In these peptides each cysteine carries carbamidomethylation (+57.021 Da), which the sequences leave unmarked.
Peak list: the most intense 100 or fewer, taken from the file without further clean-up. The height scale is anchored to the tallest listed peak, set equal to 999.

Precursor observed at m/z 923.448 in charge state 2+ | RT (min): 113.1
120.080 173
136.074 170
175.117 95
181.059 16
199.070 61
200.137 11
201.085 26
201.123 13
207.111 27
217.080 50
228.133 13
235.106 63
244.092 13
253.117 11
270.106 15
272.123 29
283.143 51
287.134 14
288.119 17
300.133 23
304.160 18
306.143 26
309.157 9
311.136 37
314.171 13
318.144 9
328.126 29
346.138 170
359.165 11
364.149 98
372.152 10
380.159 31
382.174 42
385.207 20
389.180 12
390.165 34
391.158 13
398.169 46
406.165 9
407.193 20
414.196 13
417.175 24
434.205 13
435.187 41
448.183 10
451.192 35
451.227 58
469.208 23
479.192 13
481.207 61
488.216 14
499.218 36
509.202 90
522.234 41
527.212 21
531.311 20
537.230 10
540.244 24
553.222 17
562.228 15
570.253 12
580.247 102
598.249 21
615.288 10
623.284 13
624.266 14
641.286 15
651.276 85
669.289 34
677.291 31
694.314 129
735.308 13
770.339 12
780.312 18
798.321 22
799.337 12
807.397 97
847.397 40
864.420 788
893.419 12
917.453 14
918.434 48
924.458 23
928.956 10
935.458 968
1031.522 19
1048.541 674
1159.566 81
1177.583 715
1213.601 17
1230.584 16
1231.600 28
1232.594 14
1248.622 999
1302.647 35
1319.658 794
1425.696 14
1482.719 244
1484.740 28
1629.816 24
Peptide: ESFYAAEIAGLNEFER (confidence 90%)
Modified residues: none
Molecular formula: C83H120N20O28
Calculated monoisotopic mass: 1844.8581 Da
Bond coverage: 13 of 15
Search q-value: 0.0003
Peak annotations:
175.117 y1
304.160 y2
451.227 y3
694.314 y5
807.397 y6
864.420 y7
935.458 y8
1048.541 y9
1177.583 y10
1248.622 y11
1319.658 y12
1482.719 y13
217.080 b2
364.149 b3
527.212 b4
598.249 b5
669.289 b6
798.321 b7
287.134 y2-NH3
434.205 y3-NH3
677.291 y5-NH3
847.397 y7-NH3
917.453 y8-H2O
918.434 y8-NH3
1031.522 y9-NH3
1159.566 y10-H2O
1231.600 y11-NH3
199.070 b2-H2O
346.138 b3-H2O
509.202 b4-H2O
580.247 b5-H2O
651.276 b6-H2O
780.312 b7-H2O
499.218 a4
570.253 a5
770.339 a7
200.137 internal LN-CO
201.085 internal AE
207.111 internal SF-CO
228.133 internal LN
235.106 internal SF
244.092 internal NE
272.123 internal AAE
283.143 internal FY-CO
306.143 internal YAA
311.136 internal FY
314.171 internal AEI
380.159 internal SFY-H2O
382.174 internal FYA
385.207 internal AAEI
391.158 internal NEF
398.169 internal SFY
414.196 internal GLNE
435.187 internal YAAE
469.208 internal SFYA
120.080 F immonium
136.074 Y immonium
1232.594 y11-NH3 13C

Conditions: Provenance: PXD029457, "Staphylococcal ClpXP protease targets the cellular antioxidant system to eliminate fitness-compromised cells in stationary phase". Taxonomy: Staphylococcus aureus. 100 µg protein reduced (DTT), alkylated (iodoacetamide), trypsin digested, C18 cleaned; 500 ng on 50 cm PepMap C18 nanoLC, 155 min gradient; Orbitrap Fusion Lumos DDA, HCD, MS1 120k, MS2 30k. The proteins underwent trypsin digestion. The mass spectrometer was Orbitrap Fusion Lumos.